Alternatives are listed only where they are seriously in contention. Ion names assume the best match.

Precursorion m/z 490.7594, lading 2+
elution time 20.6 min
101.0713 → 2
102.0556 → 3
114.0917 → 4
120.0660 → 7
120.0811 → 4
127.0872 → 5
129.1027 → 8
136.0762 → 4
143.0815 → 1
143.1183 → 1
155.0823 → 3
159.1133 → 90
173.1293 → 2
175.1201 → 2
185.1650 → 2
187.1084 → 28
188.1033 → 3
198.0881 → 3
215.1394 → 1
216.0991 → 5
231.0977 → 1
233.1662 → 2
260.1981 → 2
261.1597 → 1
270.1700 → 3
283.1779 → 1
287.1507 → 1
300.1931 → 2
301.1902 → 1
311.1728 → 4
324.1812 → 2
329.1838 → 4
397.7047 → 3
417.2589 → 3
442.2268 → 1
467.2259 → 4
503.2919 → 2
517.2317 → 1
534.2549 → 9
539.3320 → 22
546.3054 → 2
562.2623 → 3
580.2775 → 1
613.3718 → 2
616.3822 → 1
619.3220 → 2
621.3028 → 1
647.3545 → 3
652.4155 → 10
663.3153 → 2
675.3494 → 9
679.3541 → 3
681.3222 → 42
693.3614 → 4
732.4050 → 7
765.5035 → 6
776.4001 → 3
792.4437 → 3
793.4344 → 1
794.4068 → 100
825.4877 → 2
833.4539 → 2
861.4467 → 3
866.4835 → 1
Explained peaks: {"102.0556": "y1-H2O", "120.0660": "y1", "120.0811": "imm F", "159.1133": "a2", "187.1084": "b2", "231.0977": "y2-H2O", "233.1662": "internal LF-CO", "261.1597": "internal LF", "300.1931": "b3", "397.7047": "y6²⁺", "417.2589": "internal LFR", "517.2317": "y4-NH3", "534.2549": "y4", "546.3054": "internal LFRE", "562.2623": "internal FREE", "663.3153": "y5-H2O", "681.3222": "y5", "732.4050": "b6", "776.4001": "y6-H2O", "794.4068": "y6", "833.4539": "a7", "861.4467": "b7"}
Call: SVLFREET
Reliability: near certain
Modifications: none
Chemical formula: C43H69N11O15
Monoisotopic mass: 979.4975 Da
Precursor error: +6.9 ppm
Matched intensity: 69%
Cleavages seen: 5 of 7
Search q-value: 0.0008
Neutral mass: 979.504 Da
Cleavage: one end was not made by the enzyme

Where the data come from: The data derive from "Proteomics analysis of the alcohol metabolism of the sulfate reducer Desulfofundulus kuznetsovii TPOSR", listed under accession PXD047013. The sample comes from Desulfofundulus sp. TPOSR. Cell pellets sonicated in Tris-HCl, reduced (DTT), denatured (urea), alkylated (acrylamide), protein aggregation capture on magnetic beads, trypsin digestion, C8 cleanup; nanoLC C18 50 min gradient, Orbitrap Exploris 480 MS/MS, label-free quantification. Conditions of this sample: strain: TPOSR (DSM 110707); genome: GCF_011393055.1; material: cells; treatment: lactate (20 mM) as electron donor; time: mid-exponential phase. The peptides come from proteins digested with trypsin. Precursors were fragmented using HCD; instrument: Orbitrap Exploris 480.